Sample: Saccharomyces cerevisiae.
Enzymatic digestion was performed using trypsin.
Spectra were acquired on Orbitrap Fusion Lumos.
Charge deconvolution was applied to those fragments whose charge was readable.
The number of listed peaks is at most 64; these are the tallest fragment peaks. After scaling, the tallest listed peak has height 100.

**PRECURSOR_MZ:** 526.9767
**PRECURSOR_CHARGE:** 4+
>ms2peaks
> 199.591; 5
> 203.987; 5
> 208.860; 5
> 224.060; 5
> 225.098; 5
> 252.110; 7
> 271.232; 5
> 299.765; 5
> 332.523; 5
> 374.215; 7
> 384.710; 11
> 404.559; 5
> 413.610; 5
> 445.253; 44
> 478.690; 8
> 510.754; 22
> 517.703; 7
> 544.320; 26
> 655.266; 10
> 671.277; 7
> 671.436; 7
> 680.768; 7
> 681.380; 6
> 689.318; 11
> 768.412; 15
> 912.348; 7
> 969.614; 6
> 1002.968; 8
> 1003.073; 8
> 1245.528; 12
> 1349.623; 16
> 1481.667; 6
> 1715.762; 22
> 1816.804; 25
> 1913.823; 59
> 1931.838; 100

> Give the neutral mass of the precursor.
The m/z less the proton mass (1.00728), all multiplied by 4, is 2103.878 Da.

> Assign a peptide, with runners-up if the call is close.
[+42.0106]-MDTSNHNQDHDSHVAAQR
Probability: 99%

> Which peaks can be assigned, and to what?
1931.838 = y17+, 1913.823 = y17-H2O+, 445.253 = y4+, 544.320 = y5+, 1816.804 = y16+, 510.754 = y9++, 1715.762 = y15+, 768.412 = y7+, 689.318 = y12++, 384.710 = y7++, 252.110 = NH internal, 374.215 = y3+, 681.380 = y6+, 225.098 = SH internal